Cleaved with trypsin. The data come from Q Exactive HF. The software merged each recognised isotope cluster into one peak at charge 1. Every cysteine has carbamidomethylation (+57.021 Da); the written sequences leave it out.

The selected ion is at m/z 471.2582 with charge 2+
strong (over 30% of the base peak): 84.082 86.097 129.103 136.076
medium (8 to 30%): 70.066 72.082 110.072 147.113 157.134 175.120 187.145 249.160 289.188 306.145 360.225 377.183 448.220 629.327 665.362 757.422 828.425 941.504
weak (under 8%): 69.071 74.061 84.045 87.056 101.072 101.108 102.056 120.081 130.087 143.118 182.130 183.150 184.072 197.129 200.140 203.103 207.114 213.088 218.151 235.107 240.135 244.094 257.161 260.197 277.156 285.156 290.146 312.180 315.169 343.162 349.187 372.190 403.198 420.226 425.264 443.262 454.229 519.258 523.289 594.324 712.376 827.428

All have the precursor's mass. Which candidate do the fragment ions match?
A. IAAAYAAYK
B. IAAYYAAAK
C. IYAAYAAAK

Best fit: C

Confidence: 99%
Ions assigned: 86.097 immonium L/I | 136.076 immonium Y | 129.103 y1-H2O | 84.082 immonium K-NH3 | 249.160 a2 | 665.362 y7 | 147.113 y1 | 306.145 int YAA | 360.225 y4 | 377.183 int AAYA | 828.425 y8 | 289.188 y3 | 277.156 b2 | 218.151 y2 | 594.324 y6 | 235.107 int YA | 130.087 y1-NH3 | 523.289 y5 | 200.140 y2-H2O | 101.108 immonium K | 207.114 int YA-CO